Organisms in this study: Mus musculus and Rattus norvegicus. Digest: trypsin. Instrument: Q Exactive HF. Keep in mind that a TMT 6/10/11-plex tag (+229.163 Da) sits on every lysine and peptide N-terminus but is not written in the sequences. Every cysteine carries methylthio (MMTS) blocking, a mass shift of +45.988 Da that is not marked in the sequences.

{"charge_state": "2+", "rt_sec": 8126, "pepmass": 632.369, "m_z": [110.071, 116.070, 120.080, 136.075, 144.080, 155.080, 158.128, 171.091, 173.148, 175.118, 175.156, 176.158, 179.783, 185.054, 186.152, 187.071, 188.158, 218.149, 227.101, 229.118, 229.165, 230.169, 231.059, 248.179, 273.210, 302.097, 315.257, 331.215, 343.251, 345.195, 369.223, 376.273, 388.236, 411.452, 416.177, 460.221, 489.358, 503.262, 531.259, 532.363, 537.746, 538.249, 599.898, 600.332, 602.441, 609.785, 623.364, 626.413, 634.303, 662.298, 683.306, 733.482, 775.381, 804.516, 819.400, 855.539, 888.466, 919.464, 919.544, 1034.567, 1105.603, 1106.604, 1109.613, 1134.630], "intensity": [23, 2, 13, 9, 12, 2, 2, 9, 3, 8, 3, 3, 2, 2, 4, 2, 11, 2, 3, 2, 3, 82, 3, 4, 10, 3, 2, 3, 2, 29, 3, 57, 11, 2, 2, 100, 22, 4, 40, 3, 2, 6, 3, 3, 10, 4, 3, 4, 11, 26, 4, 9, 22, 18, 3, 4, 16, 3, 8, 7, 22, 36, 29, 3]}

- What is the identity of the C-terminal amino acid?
  K (lysine).

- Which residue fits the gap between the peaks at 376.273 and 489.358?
  Between the peaks lies a gap of 113.085, matching leucine or isoleucine (L/I), for which the residue mass is 113.084.

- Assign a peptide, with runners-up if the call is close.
  DDAMLLK
P(correct): 0.99

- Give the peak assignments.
  187.071 is int(DA), 230.169 is cleaved tag, 345.195 is b1, 376.273 is y1, 460.221 is b2, 489.358 is y2, 503.262 is a3, 531.259 is b3, 602.441 is y3, 623.364 is precursor-18^2, 634.303 is a4, 662.298 is b4, 733.482 is y4, 775.381 is b5, 804.516 is y5, 888.466 is b6, 919.544 is y6